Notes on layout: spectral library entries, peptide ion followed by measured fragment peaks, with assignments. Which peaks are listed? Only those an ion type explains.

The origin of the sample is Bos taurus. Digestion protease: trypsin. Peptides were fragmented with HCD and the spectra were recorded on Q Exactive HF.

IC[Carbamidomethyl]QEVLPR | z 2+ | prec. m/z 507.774
175.119 35 y1
246.127 21 a2
255.145 12 y2-NH3
272.172 51 y2
274.122 37 b2
385.256 28 y3
402.182 8 b3
418.140 14 int C[Carbamidomethyl]QE
484.324 44 y4
517.207 10 int C[Carbamidomethyl]QEV
613.365 56 y5
723.417 9 y6-H2O
724.401 20 y6-NH3
741.427 100 y6
901.453 33 y7
P(correct): 99%

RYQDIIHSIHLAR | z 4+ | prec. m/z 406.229
175.119 20 y1
201.123 8 int SI
223.154 8 int IH-CO
225.098 11 int HS
246.156 21 y2
251.149 24 int IH
320.172 30 b2
338.184 6 int IHS
359.238 33 y3
408.235 11 y7-H2O^2+
417.242 31 y7^2+
448.229 13 b3
496.297 18 y4
498.745 8 b8-NH3^2+
546.230 11 b4-NH3
563.257 100 b4
609.382 16 y5
676.340 22 b5
696.414 42 y6
789.420 8 b6
P(correct): 99%